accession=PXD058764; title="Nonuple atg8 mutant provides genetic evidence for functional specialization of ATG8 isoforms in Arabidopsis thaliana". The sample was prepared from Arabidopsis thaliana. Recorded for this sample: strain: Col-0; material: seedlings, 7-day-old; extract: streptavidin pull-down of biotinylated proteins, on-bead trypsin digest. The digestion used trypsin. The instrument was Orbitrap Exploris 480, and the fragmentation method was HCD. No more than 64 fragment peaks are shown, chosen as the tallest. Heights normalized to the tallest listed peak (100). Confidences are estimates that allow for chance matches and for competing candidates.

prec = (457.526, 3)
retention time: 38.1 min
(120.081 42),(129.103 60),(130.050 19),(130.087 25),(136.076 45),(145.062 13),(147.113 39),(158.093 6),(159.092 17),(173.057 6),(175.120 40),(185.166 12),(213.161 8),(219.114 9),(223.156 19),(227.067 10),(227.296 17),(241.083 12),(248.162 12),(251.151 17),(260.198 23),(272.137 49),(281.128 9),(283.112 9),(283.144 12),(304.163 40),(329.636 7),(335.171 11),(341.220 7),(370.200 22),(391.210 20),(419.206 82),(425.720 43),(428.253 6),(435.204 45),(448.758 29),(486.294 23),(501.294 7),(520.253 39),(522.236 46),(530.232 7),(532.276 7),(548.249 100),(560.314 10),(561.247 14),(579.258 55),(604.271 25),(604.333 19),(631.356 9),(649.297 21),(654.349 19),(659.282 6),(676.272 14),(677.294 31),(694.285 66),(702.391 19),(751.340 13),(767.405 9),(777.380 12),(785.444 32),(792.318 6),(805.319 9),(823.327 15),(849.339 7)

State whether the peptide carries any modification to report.
Yes, the following: deamidation on N6.

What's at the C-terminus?
Arginine, i.e. R.

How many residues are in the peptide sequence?
Length: 11 residues.

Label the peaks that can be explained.
175.120 → y1 +R
304.163 → y2 +E
435.204 → y3 +M
522.236 → y4 +S
579.258 → y5 +G
694.285 → y6 +N[+0.9840]
823.327 → y7 +E
272.137 → b2 +RD
419.206 → b3 +F
548.249 → b4 +E
677.294 → b5 +E
792.318 → b6 +N[+0.9840]
849.339 → b7 +G
158.093 → y1-NH3
561.247 → y5-H2O
281.128 → y5-H2O++
676.272 → y6-H2O
805.319 → y7-H2O
659.282 → b5-H2O
391.210 → a3
520.253 → a4
649.297 → a5
145.062 → internal GS
173.057 → internal N[+0.9840]G
120.081 → imm(F)

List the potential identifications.
1. RDFEEN[+0.9840]GSMER (confidence 0.99)